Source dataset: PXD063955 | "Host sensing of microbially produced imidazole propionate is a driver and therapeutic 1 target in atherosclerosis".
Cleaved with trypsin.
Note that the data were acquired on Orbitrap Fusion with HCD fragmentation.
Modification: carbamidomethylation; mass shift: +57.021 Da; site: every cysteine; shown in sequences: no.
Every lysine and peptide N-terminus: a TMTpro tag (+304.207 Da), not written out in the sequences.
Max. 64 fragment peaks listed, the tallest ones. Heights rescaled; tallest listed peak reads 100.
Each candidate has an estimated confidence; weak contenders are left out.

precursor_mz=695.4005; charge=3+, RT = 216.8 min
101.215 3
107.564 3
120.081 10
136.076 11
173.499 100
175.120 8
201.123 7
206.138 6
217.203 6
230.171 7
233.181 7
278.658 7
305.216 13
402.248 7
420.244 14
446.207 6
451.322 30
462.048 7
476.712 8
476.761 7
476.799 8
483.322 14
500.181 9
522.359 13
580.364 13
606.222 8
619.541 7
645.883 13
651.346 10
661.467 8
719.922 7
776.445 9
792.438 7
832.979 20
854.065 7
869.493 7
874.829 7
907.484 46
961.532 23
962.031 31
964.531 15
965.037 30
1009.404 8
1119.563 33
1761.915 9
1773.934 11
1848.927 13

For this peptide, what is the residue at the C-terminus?
R (arginine).

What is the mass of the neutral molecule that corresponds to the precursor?
The value is 2083.180 Da, the product of (m/z − 1.00728) and 3.

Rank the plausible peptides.
DIKPDNFLMGIGR, 0.99

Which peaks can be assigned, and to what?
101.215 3 ?
107.564 3 ?
120.081 10 imm F
136.076 11 ?
173.499 100 ?
175.120 8 y1
201.123 7 ?
206.138 6 ?
217.203 6 ?
230.171 7 ?
233.181 7 ?
278.658 7 ?
305.216 13 cleaved tag
402.248 7 y4
420.244 14 b1
446.207 6 ?
451.322 30 ?
462.048 7 ?
476.712 8 ?
476.761 7 ?
476.799 8 ?
483.322 14 b3^2
500.181 9 ?
522.359 13 ?
580.364 13 ?
606.222 8 ?
619.541 7 ?
645.883 13 ?
651.346 10 ?
661.467 8 ?
719.922 7 b7^2
776.445 9 b8^2
792.438 7 ?
832.979 20 y12^2
854.065 7 ?
869.493 7 ?
874.829 7 ?
907.484 46 y8
961.532 23 ?
962.031 31 ?
964.531 15 ?
965.037 30 ?
1009.404 8 ?
1119.563 33 y10
1761.915 9 ?
1773.934 11 ?
1848.927 13 ?

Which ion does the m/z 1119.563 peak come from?
At m/z 1119.563: y10, corresponding to the last 10 residues (PDNFLMGIGR), charge 1+.

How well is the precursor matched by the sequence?
Theoretical m/z 695.3988; mass error +2.5 ppm.

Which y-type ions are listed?
y1, y4, y8, y10 and y12.

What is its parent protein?
Casein kinase I isoform alpha (Csnk1a1, Q8BK63), residues 136 to 148.